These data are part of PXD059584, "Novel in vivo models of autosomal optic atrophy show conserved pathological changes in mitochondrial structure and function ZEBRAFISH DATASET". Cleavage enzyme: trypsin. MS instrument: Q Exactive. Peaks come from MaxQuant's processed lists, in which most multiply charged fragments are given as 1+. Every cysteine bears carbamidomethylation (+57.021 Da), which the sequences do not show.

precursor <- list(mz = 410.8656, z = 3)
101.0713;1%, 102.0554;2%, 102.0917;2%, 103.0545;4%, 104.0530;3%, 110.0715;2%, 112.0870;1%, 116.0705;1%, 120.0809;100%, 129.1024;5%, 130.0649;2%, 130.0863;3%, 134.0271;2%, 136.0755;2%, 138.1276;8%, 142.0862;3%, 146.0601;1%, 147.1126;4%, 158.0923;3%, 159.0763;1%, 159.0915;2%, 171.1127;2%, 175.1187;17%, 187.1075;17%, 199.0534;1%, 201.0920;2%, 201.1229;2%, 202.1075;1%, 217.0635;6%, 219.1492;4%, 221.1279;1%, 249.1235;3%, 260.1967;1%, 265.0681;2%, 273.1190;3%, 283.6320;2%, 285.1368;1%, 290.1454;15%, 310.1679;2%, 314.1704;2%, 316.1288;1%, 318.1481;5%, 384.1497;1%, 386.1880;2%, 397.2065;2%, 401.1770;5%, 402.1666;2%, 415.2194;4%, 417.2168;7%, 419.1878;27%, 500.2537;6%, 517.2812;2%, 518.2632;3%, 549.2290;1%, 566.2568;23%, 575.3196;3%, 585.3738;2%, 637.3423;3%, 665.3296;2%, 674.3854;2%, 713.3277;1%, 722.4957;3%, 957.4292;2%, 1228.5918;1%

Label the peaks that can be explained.
102.06  immonium E
104.05  immonium M
112.09  immonium R-NH3
120.08  immonium F
158.09  y1-NH3
175.12  y1
201.09  y3-H2O++
201.12  int VT
221.13  int TF-CO
249.12  int TF
273.12  y2-NH3
283.63  y4++
290.15  y2
318.15  b2
401.18  y3-H2O
417.22  b3
419.19  y3
500.25  b4-H2O
518.26  b4
549.23  y4-NH3
566.26  y4
665.33  b5
713.33  y5

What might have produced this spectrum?
(ac)-M(ox)KVTFFEDR - 98%

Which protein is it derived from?
Crystallin, gamma M2d10 (crygm2d10, A8E4S8), residues 1 to 9 (other genes whose proteins hold it: 6).

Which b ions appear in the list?
b2, b3, b4 and b5.

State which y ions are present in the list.
y1, y2, y3, y4 and y5.